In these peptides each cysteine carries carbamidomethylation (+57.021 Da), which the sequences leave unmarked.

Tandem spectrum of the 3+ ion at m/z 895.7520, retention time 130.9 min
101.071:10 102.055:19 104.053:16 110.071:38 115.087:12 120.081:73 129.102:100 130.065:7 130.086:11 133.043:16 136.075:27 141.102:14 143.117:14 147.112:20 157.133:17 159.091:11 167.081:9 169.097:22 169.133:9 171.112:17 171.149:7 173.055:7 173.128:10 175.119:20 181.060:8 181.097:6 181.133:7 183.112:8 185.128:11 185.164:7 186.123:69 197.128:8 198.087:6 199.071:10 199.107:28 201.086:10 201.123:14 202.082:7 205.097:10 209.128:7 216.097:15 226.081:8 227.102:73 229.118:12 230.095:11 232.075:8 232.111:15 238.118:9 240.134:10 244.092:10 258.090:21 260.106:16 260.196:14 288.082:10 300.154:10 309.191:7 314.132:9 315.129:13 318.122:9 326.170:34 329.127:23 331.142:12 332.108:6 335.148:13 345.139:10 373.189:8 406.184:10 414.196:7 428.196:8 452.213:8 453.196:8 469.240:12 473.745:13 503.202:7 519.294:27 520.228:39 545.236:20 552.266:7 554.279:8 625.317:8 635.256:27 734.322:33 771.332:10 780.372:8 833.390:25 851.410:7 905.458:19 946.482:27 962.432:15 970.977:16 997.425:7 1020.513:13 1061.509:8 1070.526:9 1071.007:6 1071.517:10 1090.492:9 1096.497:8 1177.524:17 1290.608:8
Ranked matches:
* VAENMPEPEVVEAISQEVVDNACR - 99%
Modifications: only the fixed ones | Calculated mass: 2684.2422 Da | Explained intensity: 31% | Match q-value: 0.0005 | Protein match: Protein disulfide-isomerase A6 homolog (bma-pdi-6, A0A0H5S7C9) | Residues: 262-285 | Species: Brugia malayi | Precursor neutral mass: 2684.234 Da | Order not fixed by the main ion series: V1-A2, P6-E7, P8-E9, V11-A13
What each peak is: {"y1": 175.119, "y2": 335.148, "y3": 406.184, "y4": 520.228, "y5": 635.256, "y6": 734.322, "y7": 833.390, "y8": 962.432, "y9": 1090.492, "y10": 1177.524, "y11": 1290.608, "y19 2+": 1071.007, "b2": 171.112, "b3": 300.154, "b4": 414.196, "b5": 545.236, "b7": 771.332, "b9": 997.425, "b10": 1096.497, "y2-NH3": 318.122, "y4-NH3": 503.202, "a2": 143.117, "AEN internal": 315.129, "PEV internal": 326.170, "SQE internal": 345.139, "PEPE internal": 453.196, "PEPEV internal": 552.266, "PEVVE internal": 554.279, "PEVVEA internal": 625.317, "immonium Q": 101.071, "immonium E": 102.055, "immonium M": 104.053, "immonium C(cam)": 133.043, "y19 2+ iso1": 1071.517}

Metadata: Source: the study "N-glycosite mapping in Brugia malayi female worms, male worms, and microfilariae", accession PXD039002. The material is from Brugia malayi. Recorded for this sample: material: microfilariae; time: microfilariae; treatment: PNGase F deglycosylation in 18O water; extract: total tryptic peptides (no enrichment). Enzyme used for proteolysis: trypsin. Acquisition details: instrument Q Exactive, fragmentation HCD.